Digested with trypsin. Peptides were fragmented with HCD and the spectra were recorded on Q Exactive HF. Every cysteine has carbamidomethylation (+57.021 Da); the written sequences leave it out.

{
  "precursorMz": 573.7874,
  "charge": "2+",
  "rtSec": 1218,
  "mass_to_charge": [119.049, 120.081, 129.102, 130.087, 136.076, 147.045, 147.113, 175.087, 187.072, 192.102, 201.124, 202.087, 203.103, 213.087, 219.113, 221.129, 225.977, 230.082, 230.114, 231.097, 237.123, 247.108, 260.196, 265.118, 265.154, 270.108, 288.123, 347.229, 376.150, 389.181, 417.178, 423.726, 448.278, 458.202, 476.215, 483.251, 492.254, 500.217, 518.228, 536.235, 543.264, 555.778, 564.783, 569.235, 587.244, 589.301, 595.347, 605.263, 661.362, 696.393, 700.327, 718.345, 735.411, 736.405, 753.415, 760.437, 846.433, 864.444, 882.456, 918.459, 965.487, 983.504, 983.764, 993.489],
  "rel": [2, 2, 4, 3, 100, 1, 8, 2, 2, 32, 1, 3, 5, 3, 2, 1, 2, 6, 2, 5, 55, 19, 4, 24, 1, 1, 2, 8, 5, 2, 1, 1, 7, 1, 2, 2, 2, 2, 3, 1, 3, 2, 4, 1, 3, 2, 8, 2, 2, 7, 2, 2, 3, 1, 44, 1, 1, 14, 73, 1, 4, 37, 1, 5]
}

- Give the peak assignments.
  147.113 = y1 +K | 260.196 = y2 +I | 347.229 = y3 +S | 448.278 = y4 +T | 595.347 = y5 +F | 696.393 = y6 +T | 753.415 = y7 +G | 882.456 = y8 +E | 983.504 = y9 +T | 492.254 = y9^2+ | 265.118 = b2 +YT | 129.102 = y1-18 | 130.087 = y1-17 | 864.444 = y8-18 | 965.487 = y9-18 | 483.251 = y9-18^2+ | 247.108 = b2-18 | 376.150 = b3-18 | 237.123 = a2 | 564.783 = precursor-18^2+ | 187.072 = int EG | 201.124 = int SI | 203.103 = int TE-28 | 213.087 = int TE-18 | 231.097 = int TE | 120.081 = imm(F) | 136.076 = imm(Y)

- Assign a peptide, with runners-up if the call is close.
    YTEGTFTSIK (near certain, 99%)

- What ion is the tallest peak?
  The peak at m/z 136.076 is the ion imm(Y), which here means the immonium ion of tyrosine.